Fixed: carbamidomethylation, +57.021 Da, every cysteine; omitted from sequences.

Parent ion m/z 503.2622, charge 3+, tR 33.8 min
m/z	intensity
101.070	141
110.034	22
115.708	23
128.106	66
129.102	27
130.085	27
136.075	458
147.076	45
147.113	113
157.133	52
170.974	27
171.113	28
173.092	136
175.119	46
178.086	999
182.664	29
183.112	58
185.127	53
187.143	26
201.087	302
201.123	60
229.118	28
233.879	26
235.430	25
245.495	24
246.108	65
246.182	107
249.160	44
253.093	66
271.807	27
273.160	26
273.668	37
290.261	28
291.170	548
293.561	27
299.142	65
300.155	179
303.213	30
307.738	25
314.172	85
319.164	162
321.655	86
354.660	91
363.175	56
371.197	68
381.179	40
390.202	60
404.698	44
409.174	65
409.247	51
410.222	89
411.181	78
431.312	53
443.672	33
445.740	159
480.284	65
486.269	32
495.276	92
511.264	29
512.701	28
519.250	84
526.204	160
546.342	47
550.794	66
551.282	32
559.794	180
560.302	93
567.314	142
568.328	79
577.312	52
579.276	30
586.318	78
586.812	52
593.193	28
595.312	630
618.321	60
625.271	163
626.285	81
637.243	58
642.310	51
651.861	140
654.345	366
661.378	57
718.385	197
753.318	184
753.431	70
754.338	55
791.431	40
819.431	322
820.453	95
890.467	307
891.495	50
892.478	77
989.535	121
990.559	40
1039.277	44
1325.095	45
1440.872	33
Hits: {"(ac)-YLAEVATGDDKKR": "99%"}
Precursor mass error: -2.0 ppm; Backbone bonds with an ion: 11 of 12; Source protein: 14-3-3 protein sigma (SFN, P31947); Position in protein: 130-142; Protein's organism: Homo sapiens; Residues the ladder does not order: G8-D9
Fragment assignments: 178.086 a1; 595.312 y11(2+); 291.170 a2; 136.075 imm(Y); 819.431 y7; 890.467 y8; 201.087 int. AE; 718.385 y6; 559.794 y10(2+); 300.155 int. AEV; 319.164 b2; 445.740 y8(2+); 651.861 y12(2+); 173.092 int. AT; 989.535 y9; 495.276 y9(2+); 410.222 y7(2+); 314.172 int. LAE; 519.250 b4; 586.318 y11-18(2+); 550.794 y10-18(2+); 618.321 b5; 390.202 b3; 201.123 int. EV-28; 185.127 int. LA; 431.312 y3; 157.133 int. LA-28; 546.342 y4; 175.119 y1; 273.668 y4(2+); 486.269 y9-18(2+); 551.282 y10-17(2+); 303.213 y2; 229.118 int. EV; 171.113 int. VA

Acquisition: Material from Homo sapiens was analysed. Protease for the digest: trypsin. Fragmentation: HCD.